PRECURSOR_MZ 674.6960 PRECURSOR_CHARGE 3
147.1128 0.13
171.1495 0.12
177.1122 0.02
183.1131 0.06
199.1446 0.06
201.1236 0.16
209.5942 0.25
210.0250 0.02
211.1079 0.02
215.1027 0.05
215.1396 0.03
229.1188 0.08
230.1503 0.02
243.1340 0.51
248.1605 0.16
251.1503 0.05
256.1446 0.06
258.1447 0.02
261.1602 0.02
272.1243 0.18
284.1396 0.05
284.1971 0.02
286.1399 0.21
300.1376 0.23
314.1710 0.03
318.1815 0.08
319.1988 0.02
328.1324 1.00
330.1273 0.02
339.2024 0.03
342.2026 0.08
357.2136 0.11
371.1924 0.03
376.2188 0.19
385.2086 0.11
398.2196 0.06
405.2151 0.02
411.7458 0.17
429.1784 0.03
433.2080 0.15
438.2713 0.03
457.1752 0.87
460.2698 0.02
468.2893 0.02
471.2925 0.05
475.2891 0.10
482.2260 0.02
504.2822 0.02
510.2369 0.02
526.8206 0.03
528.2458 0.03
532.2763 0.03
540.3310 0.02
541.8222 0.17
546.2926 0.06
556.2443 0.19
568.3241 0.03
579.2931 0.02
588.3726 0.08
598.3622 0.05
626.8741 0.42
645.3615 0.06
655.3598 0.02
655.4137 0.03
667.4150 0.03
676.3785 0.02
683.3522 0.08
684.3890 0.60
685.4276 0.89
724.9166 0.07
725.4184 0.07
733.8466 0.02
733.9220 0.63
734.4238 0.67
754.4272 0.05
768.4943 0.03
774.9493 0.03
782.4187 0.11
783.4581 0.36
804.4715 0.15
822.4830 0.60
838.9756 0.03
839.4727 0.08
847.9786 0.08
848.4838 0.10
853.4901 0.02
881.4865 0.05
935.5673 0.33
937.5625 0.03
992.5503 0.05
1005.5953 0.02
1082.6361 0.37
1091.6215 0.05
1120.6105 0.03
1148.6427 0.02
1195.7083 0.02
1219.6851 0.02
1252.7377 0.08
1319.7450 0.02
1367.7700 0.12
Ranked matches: {"C[Pyro-carbamidomethyl]ALEVVDGLFLHPLVGATK": "moderate"}
Neutral mass: 2021.066 Da
Assignments: [(328.1324, "b3"), (685.4276, "y7"), (457.1752, "b4"), (734.4238, "y14++ M+1"), (733.9220, "y14++"), (684.3890, "y13++"), (822.4830, "y8"), (243.1340, "int(LE)"), (626.8741, "y12++"), (1082.6361, "y10"), (783.4581, "y15++"), (935.5673, "y9"), (300.1376, "a3"), (286.1399, "int(DGL)"), (376.2188, "y4"), (556.2443, "b5"), (272.1243, "int(VDG)"), (411.7458, "y8++"), (541.8222, "y10++"), (201.1236, "int(EV-CO)"), (248.1605, "y2"), (433.2080, "int(DGLF)"), (804.4715, "y8-H2O"), (147.1128, "y1"), (171.1495, "int(VV-CO)"), (1367.7700, "y13"), (385.2086, "int(VDGL)"), (848.4838, "y16++ M+1"), (475.2891, "y5"), (847.9786, "y16++"), (1252.7377, "y12"), (229.1188, "int(EV)"), (839.4727, "y16-NH3++"), (318.1815, "int(GLF)"), (588.3726, "y6"), (342.2026, "int(LEV)"), (725.4184, "y14-H2O++ M+1"), (724.9166, "y14-H2O++"), (199.1446, "int(VV)"), (398.2196, "int(FLH)"), (251.1503, "int(LH)"), (215.1027, "int(VD)"), (598.3622, "y11++"), (314.1710, "int(ALE)"), (528.2458, "a5"), (371.1924, "int(VVDG)"), (429.1784, "a4"), (215.1396, "int(LE-CO)"), (667.4150, "y7-H2O"), (774.9493, "y15-NH3++"), (438.2713, "int(PLVGA)"), (838.9756, "y16-H2O++"), (319.1988, "y3"), (468.2893, "y9++"), (211.1079, "int(EV-H2O)"), (261.1602, "int(LF)"), (230.1503, "y2-H2O")]

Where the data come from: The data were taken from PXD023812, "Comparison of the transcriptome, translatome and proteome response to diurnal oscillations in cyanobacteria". The sample was prepared from Synechocystis sp. PCC 6803 substr. GT-I. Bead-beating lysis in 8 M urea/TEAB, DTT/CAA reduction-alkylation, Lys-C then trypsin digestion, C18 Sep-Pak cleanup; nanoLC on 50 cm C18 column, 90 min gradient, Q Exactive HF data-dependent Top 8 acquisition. The sample: strain: PCC 6803 substrain GT-I; material: cells; medium: BG-11; setting: turbidostat photobioreactor, artificial day-night light regime, 7% CO2. Peptides were generated by digestion with trypsin. Fragmentation was carried out by HCD, with Q Exactive HF as the instrument.